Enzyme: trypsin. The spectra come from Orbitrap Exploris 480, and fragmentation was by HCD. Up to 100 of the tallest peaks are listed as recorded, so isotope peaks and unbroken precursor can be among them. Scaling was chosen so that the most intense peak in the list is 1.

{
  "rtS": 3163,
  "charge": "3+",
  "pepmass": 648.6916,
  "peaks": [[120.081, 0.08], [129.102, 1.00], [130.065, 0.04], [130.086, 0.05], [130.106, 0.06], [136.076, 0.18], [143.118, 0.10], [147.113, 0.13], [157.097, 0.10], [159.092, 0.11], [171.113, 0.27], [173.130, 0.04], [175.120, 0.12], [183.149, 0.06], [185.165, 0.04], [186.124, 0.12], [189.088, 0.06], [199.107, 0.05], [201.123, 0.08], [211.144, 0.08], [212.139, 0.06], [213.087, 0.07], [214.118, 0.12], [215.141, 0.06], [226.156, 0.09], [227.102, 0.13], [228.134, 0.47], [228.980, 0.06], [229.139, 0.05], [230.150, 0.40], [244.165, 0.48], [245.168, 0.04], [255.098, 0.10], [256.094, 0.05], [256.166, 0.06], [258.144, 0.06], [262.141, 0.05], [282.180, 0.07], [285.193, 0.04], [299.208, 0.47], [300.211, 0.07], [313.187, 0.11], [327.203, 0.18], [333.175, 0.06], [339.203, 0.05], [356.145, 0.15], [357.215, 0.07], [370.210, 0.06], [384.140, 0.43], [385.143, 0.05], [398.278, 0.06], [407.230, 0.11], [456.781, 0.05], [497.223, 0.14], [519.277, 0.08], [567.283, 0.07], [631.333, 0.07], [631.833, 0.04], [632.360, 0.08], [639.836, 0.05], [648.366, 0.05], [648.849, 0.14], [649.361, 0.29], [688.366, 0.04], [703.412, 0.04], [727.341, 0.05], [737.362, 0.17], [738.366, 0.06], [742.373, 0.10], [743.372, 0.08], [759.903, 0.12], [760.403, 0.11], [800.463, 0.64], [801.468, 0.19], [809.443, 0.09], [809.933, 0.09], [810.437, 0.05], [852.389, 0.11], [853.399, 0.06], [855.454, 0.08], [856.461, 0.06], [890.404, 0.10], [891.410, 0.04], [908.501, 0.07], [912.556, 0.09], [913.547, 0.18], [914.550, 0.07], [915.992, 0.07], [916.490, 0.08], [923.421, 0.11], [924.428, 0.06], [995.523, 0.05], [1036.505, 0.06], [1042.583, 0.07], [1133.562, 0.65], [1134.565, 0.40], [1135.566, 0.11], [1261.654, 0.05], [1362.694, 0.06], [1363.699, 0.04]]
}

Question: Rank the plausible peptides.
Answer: LGGVVGVTKPLADSGWYPK (99%)

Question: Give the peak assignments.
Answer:
y1	147.11
y2	244.17
y3	407.23
y6	737.36
y7	852.39
y8	923.42
y9	1036.51
y10	1133.56
y10(2+)	567.28
y11	1261.65
y11(2+)	631.33
y12	1362.69
y14(2+)	759.90
y15(2+)	809.44
y18(2+)	915.99
b2	171.11
b3	228.13
b4	327.20
y1-H2O	129.10
y1-NH3	130.09
y2-H2O	226.16
a2	143.12
a4	299.21
GGV internal	214.12
GVV internal	256.17
GVT internal	258.14
PLA internal	282.18
GGVV internal	313.19
VGVT internal	357.22
Y immonium	136.08
W immonium	159.09
y1-H2O M+1	130.11
b3 M+1	229.14
y2 M+1	245.17
a4 M+1	300.21
y11(2+) M+1	631.83
y6 M+1	738.37
y14(2+) M+1	760.40
y7 M+1	853.40
y18(2+) M+1	916.49
y8 M+1	924.43
y10 M+1	1134.57
y10 M+2	1135.57
y12 M+1	1363.70

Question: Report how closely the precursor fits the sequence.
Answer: Against the calculated m/z of 648.6912, the error is +0.7 ppm.